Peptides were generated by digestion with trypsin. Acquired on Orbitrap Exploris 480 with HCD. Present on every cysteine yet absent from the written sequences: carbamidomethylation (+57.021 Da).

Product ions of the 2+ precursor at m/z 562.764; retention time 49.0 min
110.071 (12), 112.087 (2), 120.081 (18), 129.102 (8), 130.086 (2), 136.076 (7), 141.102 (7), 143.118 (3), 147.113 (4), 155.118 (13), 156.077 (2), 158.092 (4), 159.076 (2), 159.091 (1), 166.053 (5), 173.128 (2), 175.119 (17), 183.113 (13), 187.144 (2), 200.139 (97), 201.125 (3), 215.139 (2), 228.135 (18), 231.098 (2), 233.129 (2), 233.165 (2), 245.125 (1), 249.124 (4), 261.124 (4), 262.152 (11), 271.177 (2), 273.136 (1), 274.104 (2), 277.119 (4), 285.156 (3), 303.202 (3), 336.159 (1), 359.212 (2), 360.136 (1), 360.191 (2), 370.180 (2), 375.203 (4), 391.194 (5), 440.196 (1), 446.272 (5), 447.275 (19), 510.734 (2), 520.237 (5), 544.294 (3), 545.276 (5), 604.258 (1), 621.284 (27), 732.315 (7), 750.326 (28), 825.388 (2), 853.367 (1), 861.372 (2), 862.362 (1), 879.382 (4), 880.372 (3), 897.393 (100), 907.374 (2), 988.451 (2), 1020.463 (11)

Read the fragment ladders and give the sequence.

The precursor appears at m/z 562.764 with charge 2+; its neutral mass is 1123.513 Da.

Take water plus a proton (19.018) as the start and read the y series from the C-terminus:
y1 175.119: +156.101 = R
y2 262.152: +87.033 = S
y3 391.194: +129.042 = E
y4 520.237: +129.043 = E
y5 621.284: +101.047 = T
y6 750.326: +129.042 = E
y7 897.393: +147.067 = F
Whole peptide (MH+) minus the last y ion: 227.13 = perhaps A + R, or L/I + N, or Q + V (order unknown)

b-ion series, N-terminus onward, starting at 1.007 (a proton):
b2 228.135: +227.128 = perhaps A + R, or L/I + N, or Q + V (order unknown)
b3 375.203: +147.068 = F

So far the sequence reads [227.128]FETEESR, with masses in place of the unread parts.

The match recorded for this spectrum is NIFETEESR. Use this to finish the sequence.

227.128 Da is NI, whose residues add up to 227.127.
Whole peptide: calculated 1123.515 Da, measured 1123.513.

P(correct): 0.99
Marked peaks: {"y7+": 897.393, "a2+": 200.139, "y6+": 750.326, "y5+": 621.284, "b2+": 228.135, "immonium F": 120.081, "y1+": 175.119, "y2+": 262.152, "y6-H2O+": 732.315, "y4+": 520.237, "y3+": 391.194, "internal-FE": 277.119, "y7-H2O+": 879.382, "internal-FE-CO": 249.124, "b3+": 375.203, "y1-NH3+": 158.092, "y7-NH3+": 880.372, "immonium R-NH3": 112.087, "internal-ET": 231.098, "y2-NH3+": 245.125, "y7-H2O++": 440.196, "y5-NH3+": 604.258}